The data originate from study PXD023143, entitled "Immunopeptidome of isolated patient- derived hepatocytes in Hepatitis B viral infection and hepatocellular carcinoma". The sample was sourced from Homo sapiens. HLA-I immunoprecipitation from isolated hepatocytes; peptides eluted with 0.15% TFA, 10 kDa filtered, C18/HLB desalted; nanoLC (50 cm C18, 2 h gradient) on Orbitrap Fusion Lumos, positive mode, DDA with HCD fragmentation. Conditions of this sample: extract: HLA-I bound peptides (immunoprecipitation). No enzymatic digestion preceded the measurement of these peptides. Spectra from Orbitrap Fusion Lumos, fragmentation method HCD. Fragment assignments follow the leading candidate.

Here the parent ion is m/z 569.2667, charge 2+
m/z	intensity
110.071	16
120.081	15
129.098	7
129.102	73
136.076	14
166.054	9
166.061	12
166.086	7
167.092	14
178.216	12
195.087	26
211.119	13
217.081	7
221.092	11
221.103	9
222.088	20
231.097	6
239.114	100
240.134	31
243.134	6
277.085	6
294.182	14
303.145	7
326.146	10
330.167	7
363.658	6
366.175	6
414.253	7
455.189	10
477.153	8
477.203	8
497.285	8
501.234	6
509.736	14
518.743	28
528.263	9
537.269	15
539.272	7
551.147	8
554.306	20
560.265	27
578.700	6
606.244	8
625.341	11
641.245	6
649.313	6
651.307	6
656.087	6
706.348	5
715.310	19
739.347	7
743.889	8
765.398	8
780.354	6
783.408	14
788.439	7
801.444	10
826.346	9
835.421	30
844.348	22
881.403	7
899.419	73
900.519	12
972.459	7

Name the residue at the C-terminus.
Phenylalanine, symbol F.

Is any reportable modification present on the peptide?
Reportable modification: yes; oxidation on M6.

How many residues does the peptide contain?
9 residues in total.

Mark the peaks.
166.086 y1
294.182 y2
899.419 y7
518.743 y8++
239.114 b2
326.146 b3
455.189 b4
715.310 b6
844.348 b7
835.421 y7-CH4SO
881.403 y7-H2O
509.736 y8-H2O++
221.103 b2-H2O
651.307 b6-CH4SO
780.354 b7-CH4SO
826.346 b7-H2O
211.119 a2
537.269 parent-CH4SO++
560.265 parent-H2O++
217.081 SE internal
243.134 EL internal
277.085 M[+15.9949]E internal
330.167 SEL internal
477.203 SELM[+15.9949] internal
110.071 imm. H
120.081 imm. F

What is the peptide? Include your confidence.
THSELM[+15.9949]EKF, 0.99

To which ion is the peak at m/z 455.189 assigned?
Identity of m/z 455.189: b4 - the first 4 residues (THSE), charge 1+.

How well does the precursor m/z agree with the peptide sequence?
Calculated m/z: 569.2659; error: +1.4 ppm.

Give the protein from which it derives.
BCL-6 corepressor (BCOR, Q6W2J9), residues 1570 to 1578.